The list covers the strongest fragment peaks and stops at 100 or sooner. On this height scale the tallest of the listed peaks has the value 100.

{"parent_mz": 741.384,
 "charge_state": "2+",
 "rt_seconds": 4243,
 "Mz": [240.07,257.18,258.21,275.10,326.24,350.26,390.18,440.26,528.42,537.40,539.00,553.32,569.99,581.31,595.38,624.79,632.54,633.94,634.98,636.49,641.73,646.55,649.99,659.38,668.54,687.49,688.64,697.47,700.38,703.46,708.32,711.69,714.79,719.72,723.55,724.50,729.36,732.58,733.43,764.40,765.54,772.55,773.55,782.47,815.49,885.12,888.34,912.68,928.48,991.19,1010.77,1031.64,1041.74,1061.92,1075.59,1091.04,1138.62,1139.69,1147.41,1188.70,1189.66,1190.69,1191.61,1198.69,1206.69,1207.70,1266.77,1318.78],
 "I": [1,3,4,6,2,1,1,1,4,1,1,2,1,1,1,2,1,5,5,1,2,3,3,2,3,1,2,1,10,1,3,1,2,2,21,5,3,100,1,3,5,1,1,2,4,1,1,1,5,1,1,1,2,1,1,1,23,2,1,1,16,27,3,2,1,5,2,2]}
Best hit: QSKPILDFYDQK
Confidence in the match: secure
PTMs: none; Chemical formula: C68H104N16O21; Calculated monoisotopic mass: 1480.7562 Da; Cleavages seen: 7 of 11; Neutral mass: 1480.753 Da
Identified fragments: 257.18 (y2-18) | 258.21 (y2-17) | 275.10 (y2) | 326.24 (b3-18) | 553.32 (y4) | 633.94 (y10(2+)) | 700.38 (y5) | 732.58 (parent-18(2+)) | 764.40 (b7-18) | 765.54 (b7-17) | 815.49 (y6) | 928.48 (y7) | 1138.62 (y9) | 1139.69 (y9 isotope) | 1189.66 (b10-18) | 1190.69 (b10-17) | 1191.61 (b10-17 isotope) | 1207.70 (b10) | 1266.77 (y10)

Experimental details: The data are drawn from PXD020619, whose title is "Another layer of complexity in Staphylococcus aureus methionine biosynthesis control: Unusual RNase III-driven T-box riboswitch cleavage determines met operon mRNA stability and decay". Sample: Staphylococcus aureus subsp. aureus str. Newman. Protease: trypsin. Precursor fragmentation: CID. Fragment m/z values are accurate only to about 0.5.